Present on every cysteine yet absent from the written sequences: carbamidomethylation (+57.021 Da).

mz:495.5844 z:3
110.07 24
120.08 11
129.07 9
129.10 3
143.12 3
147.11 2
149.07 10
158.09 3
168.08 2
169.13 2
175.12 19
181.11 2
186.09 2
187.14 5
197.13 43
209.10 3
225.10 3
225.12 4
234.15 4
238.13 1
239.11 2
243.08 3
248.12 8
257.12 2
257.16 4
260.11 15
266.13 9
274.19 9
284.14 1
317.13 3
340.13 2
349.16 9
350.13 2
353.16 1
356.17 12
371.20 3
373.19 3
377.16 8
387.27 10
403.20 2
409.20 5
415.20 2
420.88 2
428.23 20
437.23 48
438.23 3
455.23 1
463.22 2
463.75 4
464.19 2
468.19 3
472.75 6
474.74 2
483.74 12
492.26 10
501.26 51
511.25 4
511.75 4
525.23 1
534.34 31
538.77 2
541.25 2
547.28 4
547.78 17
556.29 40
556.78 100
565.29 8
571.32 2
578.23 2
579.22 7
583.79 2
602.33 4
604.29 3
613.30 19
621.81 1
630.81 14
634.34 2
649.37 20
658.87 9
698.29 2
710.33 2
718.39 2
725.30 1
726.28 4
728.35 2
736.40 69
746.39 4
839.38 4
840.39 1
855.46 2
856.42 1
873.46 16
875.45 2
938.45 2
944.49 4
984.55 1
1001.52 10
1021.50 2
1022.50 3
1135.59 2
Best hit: (pyro)-QIMQGAHSDFIVR - secure
Mods: cyclisation to pyroglutamate on the N-terminus; Molecular formula: C65H101N19O19S; Intensity explained: 75%; Cleavages seen: 11 of 12; From protein: cGMP-dependent protein kinase 1 (PRKG1, Q13976); Measured neutral mass: 1483.731 Da; Residues the ladder does not order: Q1-I2
Identified fragments: {"y1+": 175.12, "y2+": 274.19, "y3+": 387.27, "y4+": 534.34, "y5+": 649.37, "y6+": 736.40, "y7+": 873.46, "y7++": 437.23, "y8+": 944.49, "y8++": 472.75, "y9+": 1001.52, "y9++": 501.26, "y10++": 565.29, "y11++": 630.81, "y11+++": 420.88, "b2+": 225.12, "b3+": 356.17, "b5+": 541.25, "y1-NH3+": 158.09, "y2-NH3+": 257.16, "y6-H2O+": 718.39, "y7-H2O+": 855.46, "y7-H2O++": 428.23, "y8-H2O++": 463.75, "y9-H2O++": 492.26, "y10-H2O++": 556.29, "y10-NH3++": 556.78, "y11-H2O++": 621.81, "a2+": 197.13, "internal-GA": 129.07, "internal-AH-CO": 181.11, "internal-QG": 186.09, "internal-AH": 209.10, "internal-HS": 225.10, "internal-QGA": 257.12, "internal-MQ": 260.11, "internal-GAH": 266.13, "internal-MQG": 317.13, "internal-HSD": 340.13, "internal-GAHS": 353.16, "internal-IMQ": 373.19, "internal-SDFI": 463.22, "imm H": 110.07, "imm F": 120.08}

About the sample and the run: The sample derives from Homo sapiens. Digestion protease: trypsin. Fragment ions were generated by HCD.